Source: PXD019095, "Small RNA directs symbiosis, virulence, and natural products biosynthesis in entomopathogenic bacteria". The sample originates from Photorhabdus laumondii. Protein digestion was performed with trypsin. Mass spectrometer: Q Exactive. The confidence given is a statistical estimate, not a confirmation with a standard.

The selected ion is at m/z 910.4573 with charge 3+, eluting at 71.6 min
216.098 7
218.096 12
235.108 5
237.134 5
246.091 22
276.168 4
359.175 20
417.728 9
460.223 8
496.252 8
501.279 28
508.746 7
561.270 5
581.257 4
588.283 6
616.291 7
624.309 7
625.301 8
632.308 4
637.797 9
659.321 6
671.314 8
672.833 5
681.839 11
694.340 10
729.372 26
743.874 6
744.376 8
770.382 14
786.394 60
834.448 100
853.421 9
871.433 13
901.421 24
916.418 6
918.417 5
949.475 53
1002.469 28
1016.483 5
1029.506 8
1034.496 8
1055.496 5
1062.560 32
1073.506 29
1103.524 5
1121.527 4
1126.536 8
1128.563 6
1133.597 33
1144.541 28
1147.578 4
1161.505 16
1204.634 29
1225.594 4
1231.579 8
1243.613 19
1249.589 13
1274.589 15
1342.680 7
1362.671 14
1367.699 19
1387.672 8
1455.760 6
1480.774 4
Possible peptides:
* VHTFGEVTYSQLYAAIDPLQSFSR: almost certain, 99%
PTMs: none; Chemical formula: C125H185N31O38; Precursor mass error: +0.1 ppm; Share of listed intensity explained: 50%; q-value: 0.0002; Source protein: Metalloprotease TldD (tldD, A0A6L9JU71); Species: Photorhabdus laumondii; Precursor neutral mass: 2728.350 Da
Fragment assignments: 834.45 y7 | 949.48 y8 | 1133.60 y10 | 1062.56 y9 | 1204.63 y11 | 1367.70 y12 | 770.38 b7 | 1362.67 b12 | 1249.59 b11 | 871.43 b8 | 681.84 b12++ | 853.42 b8-H2O | 417.73 y7++ | 1231.58 b11-H2O | 671.31 b6 | 496.25 y4 | 625.30 b11++ | 1034.50 b9 | 616.29 b11-H2O++ | 624.31 y5 | 216.10 SQ internal | 508.75 b9-H2O++ | 1016.48 b9-H2O | 672.83 b12-H2O++ | 235.11 YA internal | 237.13 b2 | 561.27 b10++ | 1103.52 b10-H2O | 1480.77 y13 | 1121.53 b10
Probable second peptide in the scan: NMITGAAQMDGAILVVAATDGPMPQTR (3+), giving 246.09 b2 | 276.17 y2 | 359.18 b3 | 460.22 b4 | 501.28 y4 | 588.28 b6 | 659.32 b7 | 729.37 y6 | 786.39 y7 | 901.42 y8 | 918.42 b9 | 1002.47 y9 | 1073.51 y10 | 1144.54 y11 | 1161.51 b12 | 1243.61 y12 | 1274.59 b13 | 1342.68 y13 | 1387.67 b14 | 1455.76 y14